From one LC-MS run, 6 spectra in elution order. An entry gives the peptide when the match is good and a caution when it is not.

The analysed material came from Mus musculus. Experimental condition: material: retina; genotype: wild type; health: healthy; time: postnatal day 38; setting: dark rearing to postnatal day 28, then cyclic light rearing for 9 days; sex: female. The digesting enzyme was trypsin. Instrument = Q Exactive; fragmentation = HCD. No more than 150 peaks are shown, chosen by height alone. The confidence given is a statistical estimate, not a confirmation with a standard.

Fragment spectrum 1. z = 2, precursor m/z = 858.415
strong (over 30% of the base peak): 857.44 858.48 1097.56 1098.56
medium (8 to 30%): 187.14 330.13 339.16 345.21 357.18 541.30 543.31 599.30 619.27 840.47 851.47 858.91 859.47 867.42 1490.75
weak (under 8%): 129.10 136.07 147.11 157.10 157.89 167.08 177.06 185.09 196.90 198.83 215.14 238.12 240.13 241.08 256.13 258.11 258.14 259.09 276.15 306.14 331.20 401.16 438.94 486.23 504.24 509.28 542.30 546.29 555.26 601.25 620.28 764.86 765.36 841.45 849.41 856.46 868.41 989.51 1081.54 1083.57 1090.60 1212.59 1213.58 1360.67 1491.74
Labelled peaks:
ion	m/z
y11	1097.56
y11+i	1098.56
b6	619.27
y3	345.21
y5	543.31
b4	357.18
b4-H2O	339.16
b6+i	620.28
y12	1212.59
b3-H2O	238.12
b6-H2O	601.25
b2-H2O	167.08
y12+i	1213.58
b3	256.13
prec-H2O^2	849.41
b2	185.09
PGSGQQ internal	555.26
y8	856.46
y1	147.11
y1-H2O	129.10
b5	504.24
a2	157.10
Top hit: PSATFDPGSGQQPTPTK - high, 99%
Molecular formula: C74H114N20O27
Calculated monoisotopic mass: 1714.8162 Da
Backbone bonds with an ion: 9 of 16
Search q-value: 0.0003
Organism: Mus musculus

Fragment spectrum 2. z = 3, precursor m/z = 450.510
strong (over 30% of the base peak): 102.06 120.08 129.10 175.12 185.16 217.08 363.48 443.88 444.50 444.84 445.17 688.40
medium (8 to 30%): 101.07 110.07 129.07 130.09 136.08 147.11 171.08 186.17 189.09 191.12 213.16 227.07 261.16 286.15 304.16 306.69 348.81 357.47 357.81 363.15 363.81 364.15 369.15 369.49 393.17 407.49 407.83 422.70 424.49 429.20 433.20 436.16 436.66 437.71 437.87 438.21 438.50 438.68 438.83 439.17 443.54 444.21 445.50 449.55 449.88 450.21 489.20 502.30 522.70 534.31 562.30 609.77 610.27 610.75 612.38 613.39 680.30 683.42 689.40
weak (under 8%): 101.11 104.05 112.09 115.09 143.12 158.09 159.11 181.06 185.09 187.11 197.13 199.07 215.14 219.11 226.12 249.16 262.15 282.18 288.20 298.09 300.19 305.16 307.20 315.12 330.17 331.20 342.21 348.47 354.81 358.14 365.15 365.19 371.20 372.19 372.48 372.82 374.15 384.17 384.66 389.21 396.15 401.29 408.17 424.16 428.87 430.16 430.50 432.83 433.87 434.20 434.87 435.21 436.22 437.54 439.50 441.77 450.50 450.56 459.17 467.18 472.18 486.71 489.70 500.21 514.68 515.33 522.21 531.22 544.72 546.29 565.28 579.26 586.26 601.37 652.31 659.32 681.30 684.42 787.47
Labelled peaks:
ion	m/z
prec-H2O^3	444.50
prec-H2O^3+i	444.84
prec-H2O^3+2i	445.17
y1	175.12
a2	217.08
a1	102.06
y8^3	369.15
immonium Y	136.08
y2	304.16
y3	433.20
y9^3	407.49
y2-H2O	286.15
y8^3+i	369.49
y9^3+i	407.83
y7^2	489.20
y6^2	438.68
immonium Q	101.07
b2-H2O	227.07
prec-H2O^3+3i	445.50
immonium R-NH3	112.09
y6-NH3^2	430.16
y7^2+i	489.70
y4	546.29
y8-NH3^2	544.72
y1-NH3	158.09
y3+i	434.20
y2+i	305.16
y9^3+2i	408.17
Top hit: EDQTEYLEER plus a calcium ion in place of two protons (+37.947 Da), site not determined - medium, 75%

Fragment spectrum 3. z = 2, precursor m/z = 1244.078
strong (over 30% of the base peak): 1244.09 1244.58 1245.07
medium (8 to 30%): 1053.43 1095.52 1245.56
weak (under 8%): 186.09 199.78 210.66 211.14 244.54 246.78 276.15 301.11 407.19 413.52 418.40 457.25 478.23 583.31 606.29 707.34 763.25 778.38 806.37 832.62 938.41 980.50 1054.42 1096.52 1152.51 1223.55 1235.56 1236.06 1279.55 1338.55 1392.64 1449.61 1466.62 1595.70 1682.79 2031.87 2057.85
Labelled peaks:
ion	m/z
b9	1095.52
b8	980.50
prec-NH3^2+i	1236.06
prec-NH3^2	1235.56
y11	1392.64
y6	806.37
y3	457.25
y10	1279.55
b9+i	1096.52
b2	211.14
Top hit: PIWTRNPDDITNEEYGEFYK - fairly high, 90%
Molecular formula: C113H159N27O37
Calculated monoisotopic mass: 2486.1390 Da
Backbone bonds with an ion: 6 of 19
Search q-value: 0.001
Organism: Mus musculus

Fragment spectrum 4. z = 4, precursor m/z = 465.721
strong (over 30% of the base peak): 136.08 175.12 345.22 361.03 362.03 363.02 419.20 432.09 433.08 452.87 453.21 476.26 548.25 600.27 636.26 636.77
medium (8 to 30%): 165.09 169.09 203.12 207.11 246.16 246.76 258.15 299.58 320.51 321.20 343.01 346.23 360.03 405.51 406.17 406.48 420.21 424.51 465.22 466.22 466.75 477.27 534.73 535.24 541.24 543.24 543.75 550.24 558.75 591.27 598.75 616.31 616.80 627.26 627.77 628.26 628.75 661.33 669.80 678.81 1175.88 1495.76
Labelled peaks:
ion	m/z
y3	345.22
y4	476.26
b3	419.20
b4	548.25
b11^2	636.26
b11^2+i	636.77
y1	175.12
y11^2	600.27
y2	246.16
y10-H2O^2	534.73
b3+i	420.21
y4+i	477.27
b9-H2O^2	541.24
b11-H2O^2	627.26
y11-H2O^2	591.27
y10-H2O^2+i	535.24
b9^2	550.24
b11-H2O^2+i	627.77
y3+i	346.23
b5	661.33
Top hit: RFDEILEASDGIMVAR, carrying a calcium ion in place of two protons (+37.947 Da) at an undetermined site - fairly high, 90%
Organism: Mus musculus

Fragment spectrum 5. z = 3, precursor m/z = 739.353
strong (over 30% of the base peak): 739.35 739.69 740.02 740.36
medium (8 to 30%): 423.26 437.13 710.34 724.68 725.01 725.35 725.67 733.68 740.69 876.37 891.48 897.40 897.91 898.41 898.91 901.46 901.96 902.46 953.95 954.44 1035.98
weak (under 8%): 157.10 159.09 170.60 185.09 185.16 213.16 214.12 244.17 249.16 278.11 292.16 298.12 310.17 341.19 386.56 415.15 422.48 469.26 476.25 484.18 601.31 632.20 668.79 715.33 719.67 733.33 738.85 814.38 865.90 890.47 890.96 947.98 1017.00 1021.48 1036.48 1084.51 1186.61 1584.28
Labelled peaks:
ion	m/z
prec^3	739.35
prec^3+2i	740.02
prec^3+i	739.69
prec^3+3i	740.36
b16^2	897.40
b4	437.13
prec-NH3^3	733.68
b17^2+i	954.44
y3	423.26
y18^3	710.34
b17^2	953.95
y2	310.17
y15^2+i	890.96
b2	185.09
a2	157.10
y15^2	890.47
y16^2	947.98
PSR internal	341.19
y2-H2O	292.16
Top hit: SPDDPSRYITPDQLADLYK and a sodium ion in place of a proton (+21.982 Da), position not fixed by the fragments - low, 40%

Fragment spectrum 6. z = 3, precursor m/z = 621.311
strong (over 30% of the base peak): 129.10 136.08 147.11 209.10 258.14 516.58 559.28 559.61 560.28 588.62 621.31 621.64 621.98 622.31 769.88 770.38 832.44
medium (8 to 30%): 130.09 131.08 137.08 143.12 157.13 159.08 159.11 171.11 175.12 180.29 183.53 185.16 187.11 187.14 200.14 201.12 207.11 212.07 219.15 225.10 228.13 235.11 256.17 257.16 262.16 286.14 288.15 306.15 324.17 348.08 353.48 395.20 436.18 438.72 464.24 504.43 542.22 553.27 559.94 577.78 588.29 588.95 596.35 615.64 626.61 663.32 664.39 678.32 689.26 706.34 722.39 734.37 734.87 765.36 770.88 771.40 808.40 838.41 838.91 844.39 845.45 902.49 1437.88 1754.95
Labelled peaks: no ion series assigned
Top hit: unknown